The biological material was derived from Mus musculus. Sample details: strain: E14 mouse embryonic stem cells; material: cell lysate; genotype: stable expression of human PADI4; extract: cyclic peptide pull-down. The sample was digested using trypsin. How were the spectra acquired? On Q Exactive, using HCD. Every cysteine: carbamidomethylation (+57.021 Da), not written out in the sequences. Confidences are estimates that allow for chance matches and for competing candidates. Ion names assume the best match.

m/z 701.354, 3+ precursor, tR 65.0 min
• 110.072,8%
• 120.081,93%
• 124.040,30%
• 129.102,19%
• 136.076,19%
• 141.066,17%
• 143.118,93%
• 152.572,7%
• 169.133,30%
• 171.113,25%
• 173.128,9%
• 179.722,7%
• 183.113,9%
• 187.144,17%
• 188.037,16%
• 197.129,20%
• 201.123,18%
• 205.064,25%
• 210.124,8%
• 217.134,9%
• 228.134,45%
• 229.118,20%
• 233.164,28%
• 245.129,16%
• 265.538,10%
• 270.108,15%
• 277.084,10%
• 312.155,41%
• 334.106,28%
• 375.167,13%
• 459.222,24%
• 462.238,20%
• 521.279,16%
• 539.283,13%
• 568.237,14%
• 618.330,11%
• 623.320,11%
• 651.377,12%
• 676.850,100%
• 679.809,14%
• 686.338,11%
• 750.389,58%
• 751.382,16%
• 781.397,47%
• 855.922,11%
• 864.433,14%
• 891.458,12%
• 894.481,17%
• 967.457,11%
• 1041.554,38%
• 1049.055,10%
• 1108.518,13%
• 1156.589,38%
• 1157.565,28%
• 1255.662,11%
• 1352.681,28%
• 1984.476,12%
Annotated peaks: 462.238 = y3 +PW[Dioxidation]K, 618.330 = y4 +R, 781.397 = y5 +Y, 894.481 = y6 +I, 1041.554 = y7 +F, 521.279 = y7²⁺, 1156.589 = y8 +D, 1255.662 = y9 +V, 1352.681 = y10 +P, 676.850 = y10²⁺, 750.389 = y11²⁺ +F, 864.433 = y13²⁺ +EV, 171.113 = b2 +GL, 228.134 = b3 +G, 375.167 = b4 +M[Oxidation], 129.102 = y1-H2O, 855.922 = y13-NH3²⁺, 210.124 = b3-H2O, 539.283 = b6-CH4SO, 143.118 = a2, 169.133 = PV-CO internal, 197.129 = PV internal, 201.123 = EV-CO internal, 205.064 = GM[Oxidation] internal, 217.134 = FP-CO internal, 229.118 = EV internal, 245.129 = FP internal, 277.084 = M[Oxidation]E internal, 312.155 = PVD internal, 334.106 = GM[Oxidation]E internal, 459.222 = FPVD internal, 120.081 = imm. F, 136.076 = imm. Y
Putative peptide: GLGM[Oxidation]EVFPVDFIYRPW[Dioxidation]K
Estimated probability: 85%
Close rivals: -
Chemical formula: C100H144N22O26S | Theoretical neutral mass: 2101.0343 Da | Share of listed intensity explained: 74% | Backbone bonds with an ion: 12 of 16 | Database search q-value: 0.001 | Protein match: CCR4-NOT transcription complex subunit 1 (Cnot1, Q6ZQ08) | Residues: 384-400 | Order taken from the database: G1-L2, E5-V6, P15-K17